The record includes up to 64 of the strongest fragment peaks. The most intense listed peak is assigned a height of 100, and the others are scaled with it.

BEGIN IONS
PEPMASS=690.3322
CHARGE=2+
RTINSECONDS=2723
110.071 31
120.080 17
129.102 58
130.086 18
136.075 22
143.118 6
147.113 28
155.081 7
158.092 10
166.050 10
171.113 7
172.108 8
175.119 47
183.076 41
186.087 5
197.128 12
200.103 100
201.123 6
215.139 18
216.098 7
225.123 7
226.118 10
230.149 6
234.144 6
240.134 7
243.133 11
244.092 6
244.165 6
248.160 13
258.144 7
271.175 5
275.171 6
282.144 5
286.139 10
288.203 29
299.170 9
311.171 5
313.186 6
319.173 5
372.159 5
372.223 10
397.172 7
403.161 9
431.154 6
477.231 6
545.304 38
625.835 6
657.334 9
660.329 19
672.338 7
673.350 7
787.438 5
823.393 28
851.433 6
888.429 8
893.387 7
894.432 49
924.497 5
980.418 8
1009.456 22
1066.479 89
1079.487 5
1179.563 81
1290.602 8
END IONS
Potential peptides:
  AQLGDAYDQEIR isolated at M+1: 90%
Share of listed intensity explained: 64%
Protein match: Neurofilament medium polypeptide (NEFM, P07197)
Residues: 144-155
Precursor neutral mass: 1378.650 Da (M+1 peak)
Residues whose order the peaks leave open: A1-Q2, Q9-E10
Marked peaks: 136.075 is Y immonium, 143.118 is internal-LG-CO, 158.092 is y1-NH3, 171.113 is internal-LG, 172.108 is a2, 175.119 is y1, 183.076 is b2-NH3, 200.103 is b2, 215.139 is internal-EI-CO, 216.098 is internal-DQ-CO, 225.123 is internal-EI-H2O, 243.133 is internal-EI, 244.092 is internal-DQ, 271.175 is y2-NH3, 286.139 is internal-LGD, 288.203 is y2, 299.170 is internal-QLG, 313.186 is b3, 545.304 is y4, 660.329 is y5, 823.393 is y6, 894.432 is y7, 1009.456 is y8, 1066.479 is y9, 1179.563 is y10, 1290.602 is y11-NH3

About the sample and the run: In terms of species, the sample is from Homo sapiens. Conditions of this sample: clinical group: histologically normal; time: adult; material: frontal cortex; extract: basic reversed-phase peptide fractionation; method: basic reversed-phase fractionation, LTQ Orbitrap Elite; fraction: 07. Dissociation method: HCD.